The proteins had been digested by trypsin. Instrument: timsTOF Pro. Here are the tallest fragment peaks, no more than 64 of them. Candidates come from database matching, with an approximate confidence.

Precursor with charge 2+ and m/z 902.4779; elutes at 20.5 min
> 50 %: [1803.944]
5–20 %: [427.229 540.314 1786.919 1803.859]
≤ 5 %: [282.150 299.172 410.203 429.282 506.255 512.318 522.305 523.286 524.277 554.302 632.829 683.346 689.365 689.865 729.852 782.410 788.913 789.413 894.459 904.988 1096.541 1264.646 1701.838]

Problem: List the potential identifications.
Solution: LNAQLPAQWVEHLER, probability 99%

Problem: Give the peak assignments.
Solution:
- 282.150: b3-NH3
- 299.172: b3
- 410.203: b4-NH3
- 427.229: b4
- 512.318: a5
- 522.305: b5-H2O
- 523.286: b5-NH3
- 540.314: b5
- 554.302: y4
- 632.829: y10 2+
- 683.346: y5
- 689.365: y11 2+
- 689.865: y11 2+ M+1
- 782.410: y6
- 788.913: y13 2+
- 789.413: y13 2+ M+1
- 1096.541: y8
- 1264.646: y10
- 1803.944: precursor

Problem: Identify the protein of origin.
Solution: AMP nucleosidase (Amuc_1504, B2UL52), residues 272 to 286.